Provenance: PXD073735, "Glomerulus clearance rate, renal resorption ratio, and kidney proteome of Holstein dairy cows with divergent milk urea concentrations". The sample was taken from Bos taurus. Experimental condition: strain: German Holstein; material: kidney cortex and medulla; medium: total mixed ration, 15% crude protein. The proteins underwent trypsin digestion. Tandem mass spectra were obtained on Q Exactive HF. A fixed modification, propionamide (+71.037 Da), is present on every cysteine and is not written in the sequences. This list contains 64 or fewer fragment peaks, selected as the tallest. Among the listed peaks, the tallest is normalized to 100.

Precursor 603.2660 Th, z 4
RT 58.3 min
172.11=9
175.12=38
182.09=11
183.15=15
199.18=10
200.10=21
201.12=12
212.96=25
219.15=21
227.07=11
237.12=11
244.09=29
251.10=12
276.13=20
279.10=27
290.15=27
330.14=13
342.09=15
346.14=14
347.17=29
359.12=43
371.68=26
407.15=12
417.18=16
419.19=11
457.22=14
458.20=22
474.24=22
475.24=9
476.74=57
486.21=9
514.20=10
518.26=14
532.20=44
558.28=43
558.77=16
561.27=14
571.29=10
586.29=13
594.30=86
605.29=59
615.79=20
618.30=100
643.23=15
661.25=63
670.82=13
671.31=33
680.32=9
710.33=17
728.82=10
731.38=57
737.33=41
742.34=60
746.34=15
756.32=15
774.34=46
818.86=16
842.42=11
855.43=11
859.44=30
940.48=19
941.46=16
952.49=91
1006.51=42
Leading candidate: PTM[+15.9949]ADELYDQDYPIHSVEDR - high
Modifications: oxidation on M3; Calculated mass: 2409.0431 Da; Error: -3.4 ppm; Explained intensity: 56%; Observed mass: 2409.035 Da
Peak annotations:
- y1, 175.12
- int(DQ), 244.09
- int(YD-CO), 251.10
- int(YD), 279.10
- y2, 290.15
- b3, 346.14
- int(DQD), 359.12
- y6^2, 371.68
- int(YDQ), 407.15
- b4, 417.18
- y3, 419.19
- y8^2, 476.74
- b5-H2O, 514.20
- y4, 518.26
- b5, 532.20
- y9^2, 558.28
- y5, 605.29
- y10^2, 615.79
- b6-H2O, 643.23
- b6, 661.25
- y11-H2O^2, 670.82
- y11-NH3^2, 671.31
- y12-NH3^2, 728.82
- y12^2, 737.33
- y6, 742.34
- a7, 746.34
- b7-H2O, 756.32
- b7, 774.34
- y13^2, 818.86
- y7, 855.43
- y8, 952.49